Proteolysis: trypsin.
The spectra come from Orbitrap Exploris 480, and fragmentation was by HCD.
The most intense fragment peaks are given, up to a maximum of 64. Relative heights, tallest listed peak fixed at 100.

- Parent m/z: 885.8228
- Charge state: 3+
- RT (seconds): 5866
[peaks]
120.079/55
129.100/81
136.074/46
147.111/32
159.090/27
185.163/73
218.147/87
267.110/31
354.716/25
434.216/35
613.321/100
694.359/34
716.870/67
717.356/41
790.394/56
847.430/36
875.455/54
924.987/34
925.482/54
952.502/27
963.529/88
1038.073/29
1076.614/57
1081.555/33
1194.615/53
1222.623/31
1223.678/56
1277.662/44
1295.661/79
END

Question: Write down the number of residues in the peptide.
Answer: Residue count: 23.

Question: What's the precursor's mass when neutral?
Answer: The calculation (m/z − 1.00728) × 3 returns 2654.447 Da.

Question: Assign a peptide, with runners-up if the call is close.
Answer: LVPIREEDEITHFIGVLLFTDAK
Confidence in the match: probable, 90%

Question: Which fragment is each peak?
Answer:
* 120.079 = imm. F
* 129.100 = y1-H2O
* 147.111 = y1
* 185.163 = a2
* 218.147 = y2
* 354.716 = b6²⁺
* 434.216 = y4
* 694.359 = y6
* 716.870 = b12²⁺
* 790.394 = b13²⁺
* 875.455 = b15²⁺
* 924.987 = b16²⁺
* 925.482 = b16²⁺ M+1
* 952.502 = b8
* 963.529 = y9
* 1038.073 = b18²⁺
* 1076.614 = y10
* 1081.555 = b9
* 1194.615 = b10
* 1223.678 = y11
* 1277.662 = b11-H2O
* 1295.661 = b11

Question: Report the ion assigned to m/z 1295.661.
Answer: The m/z 1295.661 peak is b11, meaning the first 11 residues (LVPIREEDEIT), charge 1+.

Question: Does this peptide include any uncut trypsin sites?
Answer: The peptide has 1, after R5.

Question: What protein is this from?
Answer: Adagio protein 2 (ADO2, Q8W420), residues 137 to 159; number of other genes with the same peptide: 3.